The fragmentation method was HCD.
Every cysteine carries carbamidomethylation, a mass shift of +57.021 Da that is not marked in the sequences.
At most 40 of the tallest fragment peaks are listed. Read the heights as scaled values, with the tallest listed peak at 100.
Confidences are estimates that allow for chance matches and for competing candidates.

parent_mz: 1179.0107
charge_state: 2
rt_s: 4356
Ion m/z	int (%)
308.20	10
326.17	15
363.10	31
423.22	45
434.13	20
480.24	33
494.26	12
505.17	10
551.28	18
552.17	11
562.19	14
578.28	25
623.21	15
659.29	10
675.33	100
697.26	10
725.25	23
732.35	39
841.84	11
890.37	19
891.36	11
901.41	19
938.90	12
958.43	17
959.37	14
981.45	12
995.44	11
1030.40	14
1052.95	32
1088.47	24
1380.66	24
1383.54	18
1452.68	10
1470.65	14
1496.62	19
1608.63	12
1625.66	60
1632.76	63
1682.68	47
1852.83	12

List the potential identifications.
CSDAAGYPHATHDLEGPPLDAY
ID confidence: very strong, 99%
Close rivals: none

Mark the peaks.
internal-PPL (308.20), internal-PLD (326.17), b3 (363.10), internal-PPLD (423.22), b4 (434.13), internal-PPLDA (494.26), b5 (505.17), b6 (562.19), y5 (578.28), y6 (675.33), a7 (697.26), b7 (725.25), y7 (732.35), b16^2 (841.84), b17^2 (890.37), b18^2 (938.90), b9 (959.37), b19^2 (995.44), b10 (1030.40), b20^2 (1052.95), b21^2 (1088.47), b13 (1383.54), b14 (1496.62), b15 (1625.66), y15 (1632.76), b16 (1682.68), y17 (1852.83)